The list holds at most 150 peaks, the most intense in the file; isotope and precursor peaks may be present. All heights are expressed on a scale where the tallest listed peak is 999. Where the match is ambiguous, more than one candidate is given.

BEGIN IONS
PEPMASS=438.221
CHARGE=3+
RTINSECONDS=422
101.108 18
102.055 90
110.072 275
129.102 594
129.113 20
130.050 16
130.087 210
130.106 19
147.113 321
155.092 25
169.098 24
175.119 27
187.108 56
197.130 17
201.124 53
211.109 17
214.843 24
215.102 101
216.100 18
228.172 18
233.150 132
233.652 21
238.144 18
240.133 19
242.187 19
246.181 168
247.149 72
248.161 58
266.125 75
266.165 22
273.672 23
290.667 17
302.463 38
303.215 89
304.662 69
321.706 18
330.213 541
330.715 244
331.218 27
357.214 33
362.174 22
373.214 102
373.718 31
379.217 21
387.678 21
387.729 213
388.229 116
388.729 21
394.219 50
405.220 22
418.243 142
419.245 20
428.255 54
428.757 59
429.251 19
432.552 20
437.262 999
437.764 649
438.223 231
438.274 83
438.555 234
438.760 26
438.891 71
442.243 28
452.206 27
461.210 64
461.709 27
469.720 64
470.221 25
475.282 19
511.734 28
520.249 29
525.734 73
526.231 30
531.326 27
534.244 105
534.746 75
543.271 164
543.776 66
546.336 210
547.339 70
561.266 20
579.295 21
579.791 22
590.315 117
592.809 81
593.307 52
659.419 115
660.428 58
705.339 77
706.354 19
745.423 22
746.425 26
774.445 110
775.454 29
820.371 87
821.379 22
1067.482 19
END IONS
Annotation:
mz,ion
147.113,y1
246.181,y2
590.315,y5
705.339,y6
820.371,y7
266.125,b2
394.219,b3
247.149,b4 2+
304.662,b5 2+
362.174,b6 2+
469.720,b8 2+
1067.482,b9
534.244,b9 2+
129.102,y1-H2O
130.087,y1-NH3
228.172,y2-H2O
357.214,y3-H2O
579.295,y10-H2O 2+
579.791,y10-NH3 2+
475.282,b4-H2O
238.144,b4-H2O 2+
461.210,b8-NH3 2+
525.734,b9-NH3 2+
432.552,prec-NH3 3+
438.223,prec 3+
101.108,Imm-K
102.055,Imm-E
110.072,Imm-H
438.555,prec 3+ 13C
438.891,prec 3+ 13C2
461.709,b8-NH3 2+ 13C
470.221,b8 2+ 13C
526.231,b9-NH3 2+ 13C
534.746,b9 2+ 13C
821.379,y7 13C
Match: HQKVDDTNEVK (0.99)
Mods: none
Formula: C54H89N17O21
Calculated monoisotopic mass: 1311.6419 Da
Explained intensity: 39%
Backbone bonds with an ion: 8 of 10
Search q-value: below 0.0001
From protein: Apolipophorins (100120378, A0A7M7G5E8)
Protein positions: 2713-2723
Precursor neutral mass: 1311.641 Da
Another precursor seems to contribute: VDIKDRK (2+, m/z 437.26): b2 215.102, y2 303.215, y3 418.243, y4 546.336, y5 659.419, y6 774.445

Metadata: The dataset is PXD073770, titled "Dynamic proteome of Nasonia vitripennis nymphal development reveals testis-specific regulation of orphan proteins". Derived from Nasonia vitripennis. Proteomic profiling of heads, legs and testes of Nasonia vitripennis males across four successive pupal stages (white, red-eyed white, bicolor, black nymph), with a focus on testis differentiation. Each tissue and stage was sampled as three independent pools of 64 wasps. The digestion used trypsin. Acquisition instrument: Q Exactive HF.